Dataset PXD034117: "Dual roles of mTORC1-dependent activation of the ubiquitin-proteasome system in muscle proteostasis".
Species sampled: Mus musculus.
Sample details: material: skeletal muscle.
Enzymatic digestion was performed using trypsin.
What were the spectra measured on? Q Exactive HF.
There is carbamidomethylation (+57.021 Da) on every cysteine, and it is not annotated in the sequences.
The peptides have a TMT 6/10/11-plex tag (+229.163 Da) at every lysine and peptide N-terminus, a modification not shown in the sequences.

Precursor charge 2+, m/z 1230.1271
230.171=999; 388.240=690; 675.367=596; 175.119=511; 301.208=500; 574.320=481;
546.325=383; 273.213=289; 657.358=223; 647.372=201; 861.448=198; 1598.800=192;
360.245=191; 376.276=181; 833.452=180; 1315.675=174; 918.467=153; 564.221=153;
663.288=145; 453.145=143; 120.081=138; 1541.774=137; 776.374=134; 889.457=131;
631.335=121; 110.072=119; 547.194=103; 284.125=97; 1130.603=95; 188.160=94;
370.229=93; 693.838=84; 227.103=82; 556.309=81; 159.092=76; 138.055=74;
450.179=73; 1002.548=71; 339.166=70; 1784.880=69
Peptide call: ASWTWGPEGQGAILLVNCDR
Reliability: 99%
Mods: only the fixed ones
Theoretical neutral mass: 2458.2266 Da
Intensity explained: 88%
Bonds covered: 15 of 19
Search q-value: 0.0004
Fragment ions: {"imm W": 159.09, "y1": 175.12, "internal-PE": 227.10, "whole tag": 230.17, "a1": 273.21, "internal-GPE": 284.13, "b1": 301.21, "a2": 360.25, "b2-H2O": 370.23, "b2": 388.24, "y3": 450.18, "a3": 546.33, "y4-NH3": 547.19, "b3-H2O": 556.31, "y4": 564.22, "b3": 574.32, "a4": 647.37, "b4-H2O": 657.36, "y5": 663.29, "b4": 675.37, "y6": 776.37, "a5": 833.45, "b5": 861.45, "y7": 889.46, "b6": 918.47, "y8": 1002.55, "y10": 1130.60, "y12": 1315.68, "y14": 1541.77, "y15": 1598.80, "y16": 1784.88}